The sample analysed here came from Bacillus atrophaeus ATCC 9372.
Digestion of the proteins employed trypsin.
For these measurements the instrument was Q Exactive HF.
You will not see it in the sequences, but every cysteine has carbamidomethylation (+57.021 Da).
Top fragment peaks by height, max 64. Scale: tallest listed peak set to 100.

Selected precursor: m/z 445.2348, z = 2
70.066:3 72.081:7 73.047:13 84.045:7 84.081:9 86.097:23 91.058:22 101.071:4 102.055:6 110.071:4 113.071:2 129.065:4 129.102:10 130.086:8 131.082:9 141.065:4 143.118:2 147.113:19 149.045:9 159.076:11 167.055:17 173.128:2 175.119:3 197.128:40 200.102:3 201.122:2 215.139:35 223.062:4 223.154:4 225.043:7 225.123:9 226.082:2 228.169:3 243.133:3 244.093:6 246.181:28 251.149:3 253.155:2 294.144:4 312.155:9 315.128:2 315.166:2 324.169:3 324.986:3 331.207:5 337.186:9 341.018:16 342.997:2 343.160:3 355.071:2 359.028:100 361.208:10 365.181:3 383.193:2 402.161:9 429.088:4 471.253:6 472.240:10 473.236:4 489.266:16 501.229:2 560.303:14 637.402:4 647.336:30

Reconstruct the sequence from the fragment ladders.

The precursor's neutral mass is 888.455 Da, given m/z 445.2348 and charge 2+.

For the y series, read from the C-terminus and start from water plus a proton (19.018):
y1 147.113: +128.095 = K
y2 246.181: +99.068 = V
y3 361.208: +115.027 = D
y4 489.266: +128.058 = Q
y5 560.303: +71.037 = A
y6 647.336: +87.033 = S
From the last y ion up to MH+: 242.13 = a gap that may be E + L/I, or K + N (this step gives no order)

What the steps support is [gap 242.13]SAQDVK; they leave the rest open.

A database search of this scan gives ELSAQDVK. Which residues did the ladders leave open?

242.13 = EL (calculated 242.127)
Calculated mass 888.455 Da; observed 888.455 Da.

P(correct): 99%
Interpreted peaks: 215.139 -> a_2, 647.336 -> y_6, 246.181 -> y_2, 86.097 -> imm. L/I, 147.113 -> y_1, 489.266 -> y_4, 560.303 -> y_5, 129.102 -> y_1-H2O, 472.240 -> y_4-NH3, 361.208 -> y_3, 312.155 -> b_3-H2O, 402.161 -> int(SAQD), 225.123 -> b_2-H2O, 84.081 -> imm. K-NH3, 130.086 -> y_1-NH3, 84.045 -> imm. E-H2O, 72.081 -> imm. V, 471.253 -> y_4-H2O, 102.055 -> a_1, 101.071 -> imm. Q, 228.169 -> y_2-H2O, 343.160 -> int(QDV), 324.169 -> y_6++, 243.133 -> b_2, 383.193 -> b_4-H2O, 315.128 -> int(AQD), 315.166 -> y_6-H2O++